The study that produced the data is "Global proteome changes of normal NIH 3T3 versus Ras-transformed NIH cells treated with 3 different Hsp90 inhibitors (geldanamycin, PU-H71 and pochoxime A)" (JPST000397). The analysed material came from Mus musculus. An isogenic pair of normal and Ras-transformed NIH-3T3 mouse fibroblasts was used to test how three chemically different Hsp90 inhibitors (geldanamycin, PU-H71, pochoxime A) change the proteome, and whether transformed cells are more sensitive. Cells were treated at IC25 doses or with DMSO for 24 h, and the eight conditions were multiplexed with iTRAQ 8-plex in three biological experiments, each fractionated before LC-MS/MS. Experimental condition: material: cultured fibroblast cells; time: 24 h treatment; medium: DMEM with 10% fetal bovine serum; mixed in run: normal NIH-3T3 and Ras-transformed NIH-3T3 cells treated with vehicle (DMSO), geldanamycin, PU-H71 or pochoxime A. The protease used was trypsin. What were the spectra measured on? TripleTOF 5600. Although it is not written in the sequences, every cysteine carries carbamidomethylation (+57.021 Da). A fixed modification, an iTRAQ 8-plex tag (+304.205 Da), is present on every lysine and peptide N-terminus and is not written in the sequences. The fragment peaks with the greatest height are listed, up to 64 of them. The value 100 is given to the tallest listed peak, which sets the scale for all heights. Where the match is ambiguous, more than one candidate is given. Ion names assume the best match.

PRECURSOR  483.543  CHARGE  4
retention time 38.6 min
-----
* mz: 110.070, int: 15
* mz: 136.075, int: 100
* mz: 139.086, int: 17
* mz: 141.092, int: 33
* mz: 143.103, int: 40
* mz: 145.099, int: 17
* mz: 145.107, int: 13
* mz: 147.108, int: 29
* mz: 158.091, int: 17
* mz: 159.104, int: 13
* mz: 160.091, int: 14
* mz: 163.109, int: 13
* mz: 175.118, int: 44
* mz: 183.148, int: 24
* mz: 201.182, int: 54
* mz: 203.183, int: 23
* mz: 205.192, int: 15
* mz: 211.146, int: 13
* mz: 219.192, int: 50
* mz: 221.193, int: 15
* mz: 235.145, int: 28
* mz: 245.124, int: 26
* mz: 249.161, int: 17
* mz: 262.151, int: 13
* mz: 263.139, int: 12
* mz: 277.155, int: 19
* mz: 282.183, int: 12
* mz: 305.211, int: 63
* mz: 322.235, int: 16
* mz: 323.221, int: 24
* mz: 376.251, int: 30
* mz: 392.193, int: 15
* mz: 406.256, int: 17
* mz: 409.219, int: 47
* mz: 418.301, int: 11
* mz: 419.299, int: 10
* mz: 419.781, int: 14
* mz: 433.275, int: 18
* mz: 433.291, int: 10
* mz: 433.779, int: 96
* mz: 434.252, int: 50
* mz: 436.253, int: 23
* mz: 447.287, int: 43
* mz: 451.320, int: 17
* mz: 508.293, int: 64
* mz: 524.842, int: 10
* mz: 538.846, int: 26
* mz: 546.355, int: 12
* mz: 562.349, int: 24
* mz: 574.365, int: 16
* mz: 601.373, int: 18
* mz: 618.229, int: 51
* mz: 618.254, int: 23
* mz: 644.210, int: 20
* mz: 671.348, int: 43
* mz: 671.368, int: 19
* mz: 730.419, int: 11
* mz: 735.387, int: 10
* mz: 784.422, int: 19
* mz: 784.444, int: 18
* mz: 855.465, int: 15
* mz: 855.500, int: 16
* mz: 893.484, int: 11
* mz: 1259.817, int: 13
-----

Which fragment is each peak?
136.08  immonium Y
158.09  y1-NH3+
175.12  y1+
245.12  y2-NH3+
262.15  y2+
305.21  cleaved tag
392.19  y3-NH3+
406.26  a1+
409.22  y3+
433.78  b2++
434.25  b1+
508.29  y4+
538.85  b4++
574.37  b5++
671.35  y5+
784.44  y6+
855.47  y7+

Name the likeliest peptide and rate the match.
EKPLALYVFSR
Certainty: 99%
Could also be: -

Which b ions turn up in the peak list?
b1, b2, b4 and b5.

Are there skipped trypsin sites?
Count: 0.

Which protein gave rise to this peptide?
Aldehyde dehydrogenase family 3 member A2 (Aldh3a2, P47740), residues 356 to 366; the same sequence is also encoded elsewhere (other genes: 2).